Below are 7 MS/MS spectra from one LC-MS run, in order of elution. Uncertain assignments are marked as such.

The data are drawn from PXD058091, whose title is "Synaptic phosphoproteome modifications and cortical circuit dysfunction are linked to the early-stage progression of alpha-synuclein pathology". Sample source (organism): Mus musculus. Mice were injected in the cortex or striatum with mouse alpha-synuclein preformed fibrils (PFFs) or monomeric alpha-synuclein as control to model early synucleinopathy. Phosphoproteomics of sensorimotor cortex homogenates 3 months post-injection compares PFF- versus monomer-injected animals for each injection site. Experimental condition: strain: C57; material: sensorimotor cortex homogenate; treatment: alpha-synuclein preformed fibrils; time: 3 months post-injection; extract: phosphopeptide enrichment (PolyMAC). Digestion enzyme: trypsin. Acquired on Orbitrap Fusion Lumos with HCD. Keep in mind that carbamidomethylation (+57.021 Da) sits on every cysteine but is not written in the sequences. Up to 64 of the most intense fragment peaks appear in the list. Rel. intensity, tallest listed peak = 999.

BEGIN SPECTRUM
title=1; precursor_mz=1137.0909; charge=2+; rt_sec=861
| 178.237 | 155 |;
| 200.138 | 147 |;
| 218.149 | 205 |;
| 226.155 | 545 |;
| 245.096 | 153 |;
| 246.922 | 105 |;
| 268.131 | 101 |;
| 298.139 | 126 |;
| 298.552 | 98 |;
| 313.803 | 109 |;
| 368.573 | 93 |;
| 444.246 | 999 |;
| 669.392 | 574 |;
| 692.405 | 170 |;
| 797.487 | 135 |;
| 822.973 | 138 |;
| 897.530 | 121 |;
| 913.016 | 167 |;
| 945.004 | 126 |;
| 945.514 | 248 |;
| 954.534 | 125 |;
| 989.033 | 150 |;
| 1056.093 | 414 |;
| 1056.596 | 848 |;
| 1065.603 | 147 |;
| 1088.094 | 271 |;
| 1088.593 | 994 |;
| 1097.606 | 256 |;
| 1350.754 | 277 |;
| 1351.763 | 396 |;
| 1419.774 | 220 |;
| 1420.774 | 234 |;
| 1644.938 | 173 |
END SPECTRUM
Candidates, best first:
  AKSPM[+15.9949]PKS[+79.9663]PVEEVKPKPEAK - 0.90
Assignments: 200.138 is b2 | 218.149 is y2 | 298.139 is internal PEA | 444.246 is y4 | 669.392 is y6 | 692.405 is b7-CH4SO | 797.487 is y7 | 822.973 is y15-H3PO4++ | 945.004 is y17-H3PO4++ | 1088.094 is prec-H3PO4++ | 1350.754 is y12 | 1351.763 is y12 iso1 | 1419.774 is y13-H3PO4 | 1420.774 is y13-H3PO4 iso1 | 1644.938 is y15-H3PO4

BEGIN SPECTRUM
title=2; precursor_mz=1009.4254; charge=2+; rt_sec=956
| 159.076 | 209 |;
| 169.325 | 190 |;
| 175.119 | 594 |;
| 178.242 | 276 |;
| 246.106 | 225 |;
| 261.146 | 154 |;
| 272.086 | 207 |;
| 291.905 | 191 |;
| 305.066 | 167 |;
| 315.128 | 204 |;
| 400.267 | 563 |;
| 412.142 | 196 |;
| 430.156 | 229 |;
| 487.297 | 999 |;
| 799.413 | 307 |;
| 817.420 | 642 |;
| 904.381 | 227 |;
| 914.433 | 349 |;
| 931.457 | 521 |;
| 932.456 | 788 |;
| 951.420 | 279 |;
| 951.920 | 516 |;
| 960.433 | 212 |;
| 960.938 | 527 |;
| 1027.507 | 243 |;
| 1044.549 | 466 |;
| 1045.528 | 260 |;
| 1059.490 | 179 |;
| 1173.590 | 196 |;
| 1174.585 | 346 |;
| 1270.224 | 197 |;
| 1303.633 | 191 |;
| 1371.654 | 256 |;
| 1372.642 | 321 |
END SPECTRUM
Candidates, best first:
  SASSDTS[+79.9663]EELNSQDSPKR - 0.60
  SASS[+79.9663]DTSEELNSQDSPKR - 0.30
  SASSDT[+79.9663]SEELNSQDSPKR - 0.10
Assignments, taking the likeliest candidate: 159.076 is b2 | 175.119 is y1 | 246.106 is b3 | 315.128 is b4-H2O | 400.267 is y3 | 430.156 is b5-H2O | 487.297 is y4 | 799.413 is y7-H2O | 817.420 is y7 | 914.433 is y8-NH3 | 931.457 is y8 | 960.433 is prec-H3PO4++ | 1027.507 is y9-NH3 | 1044.549 is y9 | 1173.590 is y10 | 1371.654 is y12-H3PO4

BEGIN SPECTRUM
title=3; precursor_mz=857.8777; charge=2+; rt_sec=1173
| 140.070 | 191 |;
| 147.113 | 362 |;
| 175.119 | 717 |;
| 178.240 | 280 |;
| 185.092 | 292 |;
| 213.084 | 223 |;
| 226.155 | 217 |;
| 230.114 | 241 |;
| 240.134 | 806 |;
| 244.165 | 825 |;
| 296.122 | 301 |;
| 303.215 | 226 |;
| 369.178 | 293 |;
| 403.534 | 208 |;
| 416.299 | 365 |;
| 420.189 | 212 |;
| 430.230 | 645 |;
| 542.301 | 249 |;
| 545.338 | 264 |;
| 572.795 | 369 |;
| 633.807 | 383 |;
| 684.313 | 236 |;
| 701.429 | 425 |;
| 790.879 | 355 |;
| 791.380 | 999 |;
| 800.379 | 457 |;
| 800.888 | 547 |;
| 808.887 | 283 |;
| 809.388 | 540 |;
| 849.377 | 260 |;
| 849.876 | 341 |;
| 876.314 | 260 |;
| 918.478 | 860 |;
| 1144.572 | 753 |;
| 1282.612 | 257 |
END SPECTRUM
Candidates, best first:
  QTSSS[+79.9663]PEGCGVEIKR - 0.65
  QTS[+79.9663]SSPEGCGVEIKR - 0.20
  QTSS[+79.9663]SPEGCGVEIKR - 0.10
Assignments, taking the likeliest candidate: 175.119 is y1 | 213.084 is b2-NH3 | 230.114 is b2 | 303.215 is y2 | 416.299 is y3 | 545.338 is y4 | 572.795 is y10++ | 701.429 is y6 | 808.887 is prec-H3PO4++ | 809.388 is prec-H3PO4++ iso1 | 849.377 is prec-NH3++ | 849.876 is prec-NH3++ iso1 | 918.478 is y8 | 1144.572 is y10

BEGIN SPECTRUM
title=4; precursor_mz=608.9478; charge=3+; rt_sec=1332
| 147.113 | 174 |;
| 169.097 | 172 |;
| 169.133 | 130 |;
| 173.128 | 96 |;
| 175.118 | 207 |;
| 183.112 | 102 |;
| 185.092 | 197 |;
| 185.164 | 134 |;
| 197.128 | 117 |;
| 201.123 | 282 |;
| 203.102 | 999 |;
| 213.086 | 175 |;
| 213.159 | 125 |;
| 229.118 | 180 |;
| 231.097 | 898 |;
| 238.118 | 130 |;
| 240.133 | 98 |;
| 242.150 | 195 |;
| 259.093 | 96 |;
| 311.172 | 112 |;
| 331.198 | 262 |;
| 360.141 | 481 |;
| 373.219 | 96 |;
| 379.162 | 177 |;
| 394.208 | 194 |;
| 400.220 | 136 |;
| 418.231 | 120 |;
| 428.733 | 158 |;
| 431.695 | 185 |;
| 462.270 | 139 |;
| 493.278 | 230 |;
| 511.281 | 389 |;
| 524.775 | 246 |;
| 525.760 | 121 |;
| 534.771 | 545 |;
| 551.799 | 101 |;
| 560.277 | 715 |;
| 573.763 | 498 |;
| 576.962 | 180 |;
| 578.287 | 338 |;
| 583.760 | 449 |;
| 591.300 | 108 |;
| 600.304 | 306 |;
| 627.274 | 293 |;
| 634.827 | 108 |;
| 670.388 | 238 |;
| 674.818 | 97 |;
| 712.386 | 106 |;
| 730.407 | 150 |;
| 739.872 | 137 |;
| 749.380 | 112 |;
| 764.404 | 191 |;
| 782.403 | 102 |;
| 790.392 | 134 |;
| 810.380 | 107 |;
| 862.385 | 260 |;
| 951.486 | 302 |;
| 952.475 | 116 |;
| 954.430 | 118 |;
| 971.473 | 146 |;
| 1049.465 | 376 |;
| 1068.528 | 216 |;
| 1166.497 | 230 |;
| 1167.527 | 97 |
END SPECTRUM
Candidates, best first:
  TEEVLSPDGS[+79.9663]PSKSPSK - 0.85
  TEEVLSPDGSPS[+79.9663]KSPSK - 0.05
  TEEVLSPDGSPSKS[+79.9663]PSK - 0.05
Assignments, taking the likeliest candidate: 147.113 is y1 | 173.128 is internal LS-CO | 183.112 is internal LS-H2O | 185.092 is internal SP | 185.164 is internal VL-CO | 201.123 is internal LS | 203.102 is a2 | 213.086 is b2-H2O | 213.159 is internal VL | 229.118 is internal EV | 231.097 is b2 | 259.093 is internal EE | 331.198 is y3 | 360.141 is b3 | 400.220 is y4-H2O | 418.231 is y4 | 428.733 is y9-H3PO4++ | 534.771 is y11-H3PO4++ | 578.287 is y12-H3PO4++ | 583.760 is y11++ | 627.274 is y12++ | 634.827 is y13-H3PO4++ | 674.818 is y13-H2O++ | 730.407 is y7 | 862.385 is y16++ | 954.430 is y9 | 971.473 is y10-H3PO4 | 1068.528 is y11-H3PO4 | 1166.497 is y11

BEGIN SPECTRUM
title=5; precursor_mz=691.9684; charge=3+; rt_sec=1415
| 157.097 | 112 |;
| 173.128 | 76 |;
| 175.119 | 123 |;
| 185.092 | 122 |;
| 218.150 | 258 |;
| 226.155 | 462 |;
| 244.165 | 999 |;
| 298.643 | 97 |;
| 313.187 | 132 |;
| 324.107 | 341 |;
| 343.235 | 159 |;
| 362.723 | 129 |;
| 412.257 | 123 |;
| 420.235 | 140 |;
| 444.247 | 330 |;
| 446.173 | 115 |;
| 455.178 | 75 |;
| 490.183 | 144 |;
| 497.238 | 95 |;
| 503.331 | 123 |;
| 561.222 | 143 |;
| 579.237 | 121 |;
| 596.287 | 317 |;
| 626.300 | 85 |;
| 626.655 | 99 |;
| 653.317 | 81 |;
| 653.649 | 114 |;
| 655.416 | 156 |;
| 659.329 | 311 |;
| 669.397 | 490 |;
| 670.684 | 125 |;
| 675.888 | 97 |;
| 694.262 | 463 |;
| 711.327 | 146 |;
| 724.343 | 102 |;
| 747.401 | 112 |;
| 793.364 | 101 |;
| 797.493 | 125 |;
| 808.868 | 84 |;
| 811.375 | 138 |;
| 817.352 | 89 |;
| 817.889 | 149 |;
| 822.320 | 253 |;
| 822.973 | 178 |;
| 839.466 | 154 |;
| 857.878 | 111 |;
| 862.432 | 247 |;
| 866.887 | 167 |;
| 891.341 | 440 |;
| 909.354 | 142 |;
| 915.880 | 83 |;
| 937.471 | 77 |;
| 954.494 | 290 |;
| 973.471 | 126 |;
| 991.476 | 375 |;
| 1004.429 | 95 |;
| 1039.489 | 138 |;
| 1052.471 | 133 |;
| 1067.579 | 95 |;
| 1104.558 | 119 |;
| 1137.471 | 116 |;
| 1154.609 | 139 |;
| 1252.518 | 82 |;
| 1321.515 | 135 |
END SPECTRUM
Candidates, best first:
  RS[+79.9663]PSADQSLDDS[+79.9663]PSKVPK - 0.99
Assignments: 157.097 is internal PS-CO | 185.092 is internal PS | 226.155 is y2-H2O | 244.165 is y2 | 298.643 is b6-H3PO4++ | 313.187 is internal PSK | 324.107 is b2 | 343.235 is y3 | 362.723 is y7-H3PO4++ | 412.257 is internal PSKV | 420.235 is y8-H3PO4++ | 446.173 is b8-H2O++ | 455.178 is b8++ | 490.183 is b4-H2O | 561.222 is b5-H2O | 579.237 is b5 | 596.287 is b6-H3PO4 | 655.416 is y6 | 694.262 is b6 | 724.343 is b7-H3PO4 | 811.375 is b8-H3PO4 | 817.352 is b15-H3PO4++ | 822.320 is b7 | 839.466 is y8-H3PO4 | 866.887 is b16-H3PO4++ | 891.341 is b8-H2O | 909.354 is b8 | 915.880 is b16++ | 954.494 is y9-H3PO4 | 1004.429 is b9-H2O | 1039.489 is b10-H3PO4 | 1052.471 is y9 | 1067.579 is y10-H3PO4 | 1137.471 is b10 | 1154.609 is y11-H3PO4 | 1321.515 is b12-H3PO4

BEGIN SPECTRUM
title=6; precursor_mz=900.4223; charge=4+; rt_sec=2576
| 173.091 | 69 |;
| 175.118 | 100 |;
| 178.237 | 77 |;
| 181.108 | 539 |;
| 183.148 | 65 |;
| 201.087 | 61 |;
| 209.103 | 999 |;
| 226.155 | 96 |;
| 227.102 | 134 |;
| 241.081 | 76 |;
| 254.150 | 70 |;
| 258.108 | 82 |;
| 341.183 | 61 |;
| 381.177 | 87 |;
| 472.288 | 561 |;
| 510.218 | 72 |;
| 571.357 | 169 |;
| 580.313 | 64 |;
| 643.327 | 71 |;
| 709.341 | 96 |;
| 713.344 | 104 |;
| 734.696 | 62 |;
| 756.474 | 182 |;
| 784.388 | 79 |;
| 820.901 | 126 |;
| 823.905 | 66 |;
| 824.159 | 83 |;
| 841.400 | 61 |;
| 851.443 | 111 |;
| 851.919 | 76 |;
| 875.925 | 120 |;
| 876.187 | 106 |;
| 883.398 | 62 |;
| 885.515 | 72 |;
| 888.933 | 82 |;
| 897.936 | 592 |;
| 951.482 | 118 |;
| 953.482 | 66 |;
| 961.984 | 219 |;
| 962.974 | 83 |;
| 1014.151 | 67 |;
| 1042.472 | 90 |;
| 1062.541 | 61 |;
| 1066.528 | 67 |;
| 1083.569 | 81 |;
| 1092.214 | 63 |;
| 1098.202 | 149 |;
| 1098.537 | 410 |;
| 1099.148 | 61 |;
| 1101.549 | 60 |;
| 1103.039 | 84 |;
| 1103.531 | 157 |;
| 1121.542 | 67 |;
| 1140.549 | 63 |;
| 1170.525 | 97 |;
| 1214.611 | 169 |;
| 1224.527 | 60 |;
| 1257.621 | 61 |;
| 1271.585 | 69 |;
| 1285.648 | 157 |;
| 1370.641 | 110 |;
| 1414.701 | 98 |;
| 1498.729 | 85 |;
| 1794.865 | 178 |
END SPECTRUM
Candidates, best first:
  HAPGVSKEDAEEQTVKPGPEEAMS[+79.9663]EEGKVPLSR - 0.90
Assignments: 173.091 is internal AE-CO | 175.118 is y1 | 181.108 is a2 | 201.087 is internal AE | 209.103 is b2 | 226.155 is internal KP | 227.102 is internal PE | 254.150 is internal PGV | 258.108 is internal EQ | 341.183 is internal PGVS | 381.177 is internal PGPE | 472.288 is y4 | 510.218 is internal PGPEE | 571.357 is y5 | 643.327 is y12-H3PO4++ | 756.474 is y7 | 820.901 is y15-H3PO4++ | 875.925 is prec-H3PO4++++ | 885.515 is y8 | 897.936 is y17-H3PO4++ | 961.984 is y18-H3PO4++ | 1083.569 is y10-H3PO4 | 1214.611 is y11-H3PO4 | 1285.648 is y12-H3PO4 | 1414.701 is y13-H3PO4 | 1794.865 is y17-H3PO4

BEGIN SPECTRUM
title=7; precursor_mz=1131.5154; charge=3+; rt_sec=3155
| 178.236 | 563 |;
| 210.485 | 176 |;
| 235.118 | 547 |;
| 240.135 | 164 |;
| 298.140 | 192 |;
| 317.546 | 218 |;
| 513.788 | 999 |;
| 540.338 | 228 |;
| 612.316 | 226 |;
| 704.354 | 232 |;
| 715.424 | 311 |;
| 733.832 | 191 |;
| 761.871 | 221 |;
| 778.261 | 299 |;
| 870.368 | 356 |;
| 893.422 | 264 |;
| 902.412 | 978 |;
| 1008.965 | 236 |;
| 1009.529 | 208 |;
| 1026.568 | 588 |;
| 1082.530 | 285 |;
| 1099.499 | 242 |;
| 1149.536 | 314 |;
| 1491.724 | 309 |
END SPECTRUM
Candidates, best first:
  SSSPTSHWKPLAPDPS[+79.9663]DDEHDPVDSISRPR - 0.60
  other - 0.40
Assignments: 513.788 is y9++ | 704.354 is y12++ | 715.424 is y6 | 761.871 is y13++ | 870.368 is b8 | 902.412 is y16-H3PO4++ | 1026.568 is y9 | 1491.724 is b14